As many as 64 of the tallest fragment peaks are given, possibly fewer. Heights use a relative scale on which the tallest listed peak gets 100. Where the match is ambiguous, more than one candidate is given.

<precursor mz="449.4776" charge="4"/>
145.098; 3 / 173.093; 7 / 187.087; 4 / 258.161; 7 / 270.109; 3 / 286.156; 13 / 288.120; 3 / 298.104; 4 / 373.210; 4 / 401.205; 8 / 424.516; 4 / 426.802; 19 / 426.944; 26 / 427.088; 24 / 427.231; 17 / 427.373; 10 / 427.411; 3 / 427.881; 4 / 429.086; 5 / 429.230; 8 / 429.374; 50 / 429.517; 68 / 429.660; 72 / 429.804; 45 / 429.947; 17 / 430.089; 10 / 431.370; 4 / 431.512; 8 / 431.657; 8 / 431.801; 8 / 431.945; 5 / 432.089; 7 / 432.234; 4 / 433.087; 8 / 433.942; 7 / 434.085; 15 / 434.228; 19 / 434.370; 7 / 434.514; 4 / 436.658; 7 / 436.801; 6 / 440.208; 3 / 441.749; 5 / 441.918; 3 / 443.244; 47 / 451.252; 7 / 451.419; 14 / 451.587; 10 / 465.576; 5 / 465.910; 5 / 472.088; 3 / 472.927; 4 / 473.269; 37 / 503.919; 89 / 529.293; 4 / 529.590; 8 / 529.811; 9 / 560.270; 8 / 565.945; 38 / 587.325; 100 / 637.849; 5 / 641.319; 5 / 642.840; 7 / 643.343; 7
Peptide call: VWDIVQHYGTHHFR
Estimated probability: 90%
Modifications: none
Calculated mass: 1793.8750 Da
Precursor mass error: +3.5 ppm
Explained intensity: 17%
Cleavages seen: 4 of 13
Stretches of unproven order: V5-R14
Assignments: 258.161 a2 | 286.156 b2 | 427.881 y10(3+) | 465.576 y11(3+) | 465.910 y11(3+) M+1 | 503.919 y12(3+) | 565.945 y13(3+) | 641.319 y10(2+)

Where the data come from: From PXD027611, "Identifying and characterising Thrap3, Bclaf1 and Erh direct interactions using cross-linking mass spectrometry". Derived from Mus musculus. The sample: strain: mouse embryonic stem cells; material: nuclear extract; treatment: DSSO cross-linking; extract: anti-ARID1A immunoprecipitation, high-pH reversed-phase fractionated. The peptides result from digestion with trypsin. Instrument: Orbitrap Fusion Lumos, CID.